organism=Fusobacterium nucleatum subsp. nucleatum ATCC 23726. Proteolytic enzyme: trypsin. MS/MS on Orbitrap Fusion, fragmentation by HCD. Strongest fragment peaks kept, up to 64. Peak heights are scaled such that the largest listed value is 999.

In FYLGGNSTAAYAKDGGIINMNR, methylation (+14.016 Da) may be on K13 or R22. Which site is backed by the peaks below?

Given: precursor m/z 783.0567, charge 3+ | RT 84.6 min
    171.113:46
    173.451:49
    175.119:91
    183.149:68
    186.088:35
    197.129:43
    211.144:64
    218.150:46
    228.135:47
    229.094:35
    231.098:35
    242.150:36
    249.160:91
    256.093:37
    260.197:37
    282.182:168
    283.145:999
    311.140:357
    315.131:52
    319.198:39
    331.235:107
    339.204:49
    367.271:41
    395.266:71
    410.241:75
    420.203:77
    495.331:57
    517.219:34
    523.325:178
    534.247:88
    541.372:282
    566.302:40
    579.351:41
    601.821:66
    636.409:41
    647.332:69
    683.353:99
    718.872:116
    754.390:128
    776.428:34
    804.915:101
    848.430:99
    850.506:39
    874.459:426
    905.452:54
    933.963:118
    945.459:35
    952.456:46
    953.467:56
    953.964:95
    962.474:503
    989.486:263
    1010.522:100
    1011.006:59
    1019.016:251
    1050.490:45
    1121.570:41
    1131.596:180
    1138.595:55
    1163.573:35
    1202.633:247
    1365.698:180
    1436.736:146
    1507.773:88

ion(s): y1 at 175.119, y8 at 874.459 and y9 at 989.486 | fits: K13 | does not fit: R22. Modification site K13, peptide FYLGGNSTAAYAK[+14.0157]DGGIINMNR.

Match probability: 90%
Labelled peaks: {"283.145": "a2", "962.474": "y19++", "874.459": "y8", "311.140": "b2", "989.486": "y9", "1019.016": "y20++", "1202.633": "y11", "1131.596": "y10", "1365.698": "y12", "1436.736": "y13", "754.390": "y14++", "933.963": "y18++", "718.872": "y13++", "804.915": "y15++", "848.430": "y16++", "683.353": "y12++", "953.964": "y19-NH3++", "175.119": "y1", "1507.773": "y14", "534.247": "y4", "420.203": "y3", "647.332": "y5", "601.821": "y11++", "953.467": "y19-H2O++", "905.452": "y17++", "228.135": "internal IN", "171.113": "internal LG", "566.302": "y10++", "229.094": "internal GGN", "517.219": "y4-NH3"}